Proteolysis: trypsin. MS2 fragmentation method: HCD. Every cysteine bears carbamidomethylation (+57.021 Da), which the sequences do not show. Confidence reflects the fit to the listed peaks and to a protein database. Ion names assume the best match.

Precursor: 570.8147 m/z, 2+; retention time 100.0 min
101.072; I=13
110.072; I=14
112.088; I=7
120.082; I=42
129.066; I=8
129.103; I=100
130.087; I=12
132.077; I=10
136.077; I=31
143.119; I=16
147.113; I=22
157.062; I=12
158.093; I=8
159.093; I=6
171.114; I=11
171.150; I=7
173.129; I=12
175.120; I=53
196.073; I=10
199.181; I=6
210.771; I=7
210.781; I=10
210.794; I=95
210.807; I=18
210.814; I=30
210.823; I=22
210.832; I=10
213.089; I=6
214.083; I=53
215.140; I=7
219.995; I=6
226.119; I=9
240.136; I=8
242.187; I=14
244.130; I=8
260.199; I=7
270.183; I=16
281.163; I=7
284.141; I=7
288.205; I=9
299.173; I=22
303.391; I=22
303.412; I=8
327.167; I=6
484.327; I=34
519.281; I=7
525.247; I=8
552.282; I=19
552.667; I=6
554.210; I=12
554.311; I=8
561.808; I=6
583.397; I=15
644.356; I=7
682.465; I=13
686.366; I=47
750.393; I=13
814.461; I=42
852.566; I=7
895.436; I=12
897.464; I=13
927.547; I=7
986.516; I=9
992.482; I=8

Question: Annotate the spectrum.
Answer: y1 +R = 175.120, y2 +L = 288.205, y5 +DPW = 686.366, y6 +K = 814.461, y7 +L = 927.547, b1 +[Formyl]-Q = 157.062, b2 +G = 214.083, b3 +L = 327.167, y1-NH3 = 158.093, y4-NH3 = 554.311, b2-H2O = 196.073, b5-H2O = 552.282, a1 = 129.066, a3 = 299.173, prec-H2O²⁺ = 561.808, imm Q = 101.072, imm R-NH3 = 112.088, imm W = 159.093

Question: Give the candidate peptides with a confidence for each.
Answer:
- [Formyl]-QGLKDPWLR, probability 0.90